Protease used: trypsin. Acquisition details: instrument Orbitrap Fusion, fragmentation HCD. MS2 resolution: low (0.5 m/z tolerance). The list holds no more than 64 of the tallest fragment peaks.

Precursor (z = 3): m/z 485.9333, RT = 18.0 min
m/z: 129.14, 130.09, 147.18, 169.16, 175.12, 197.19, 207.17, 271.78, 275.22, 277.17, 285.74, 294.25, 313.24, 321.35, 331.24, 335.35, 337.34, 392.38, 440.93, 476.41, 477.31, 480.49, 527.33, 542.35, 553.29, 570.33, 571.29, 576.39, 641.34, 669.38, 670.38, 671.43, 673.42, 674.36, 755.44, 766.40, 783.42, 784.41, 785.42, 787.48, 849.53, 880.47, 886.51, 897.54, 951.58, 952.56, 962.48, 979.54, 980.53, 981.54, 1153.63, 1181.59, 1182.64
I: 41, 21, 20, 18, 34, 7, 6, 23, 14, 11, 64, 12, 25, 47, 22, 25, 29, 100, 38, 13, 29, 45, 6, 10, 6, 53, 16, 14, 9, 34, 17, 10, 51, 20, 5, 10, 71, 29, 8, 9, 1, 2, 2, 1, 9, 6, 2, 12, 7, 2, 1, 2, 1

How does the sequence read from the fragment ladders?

The neutral mass calculated from the precursor m/z 485.9333 and charge 3+ is 1454.778 Da.

The y ladder begins at 19.018 (water plus a proton) and is read from the C-terminus:
y1 147.18: +128.16 = K/Q
y2 275.22: +128.04 = K/Q
y ion 477.31: +202.09 = a gap consistent with A + M, or C + V, or D + S, or T + T
y ion 576.39: +99.08 = V
y ion 673.42: +97.03 = P
y ion 787.48: +114.06 = N
y ion 886.51: +99.03 = V
Delta (MH+ - last y): 569.28 = a gap (residues unknown)

Take a proton (1.007) as the start and read the b series from the N-terminus:
b2 294.25: +293.24 = a gap consistent with H + R
b4 570.33: +276.08 = a gap consistent with E + F, or E + M(+15.99), or L/I + Y
b5 669.38: +99.05 = V
b6 783.42: +114.04 = N
b7 880.47: +97.05 = P
b8 979.54: +99.07 = V
b ion 1181.59: +202.05 = a gap consistent with A + M, or C + V, or D + S, or T + T
MH+ minus water minus the last b ion: 256.18 = perhaps K/Q + K/Q

So far the sequence reads [293.24][276.08]VNPV[202.05](K/Q)(K/Q), with masses in place of the unread parts.

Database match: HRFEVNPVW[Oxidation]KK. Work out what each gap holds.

293.24: HR, 293.160 by calculation
276.08: FE, 276.111 by calculation
202.05: W[Oxidation], 202.074 by calculation
Whole peptide: calculated 1454.778 Da, measured 1454.778.

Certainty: 0.90
Ions assigned:
* 147.18 = y1
* 275.22 = y2
* 477.31 = y3
* 576.39 = y4
* 673.42 = y5
* 337.34 = y5^2+
* 787.48 = y6
* 886.51 = y7
* 294.25 = b2
* 570.33 = b4
* 285.74 = b4^2+
* 669.38 = b5
* 335.35 = b5^2+
* 783.42 = b6
* 392.38 = b6^2+
* 880.47 = b7
* 440.93 = b7^2+
* 979.54 = b8
* 1181.59 = b9
* 129.14 = y1-H2O
* 277.17 = b2-NH3
* 553.29 = b4-NH3
* 766.40 = b6-NH3
* 962.48 = b8-NH3
* 542.35 = a4
* 755.44 = a6
* 571.29 = b4 iso1
* 670.38 = b5 iso1
* 674.36 = y5 iso1
* 784.41 = b6 iso1
* 980.53 = b8 iso1
* 1182.64 = b9 iso1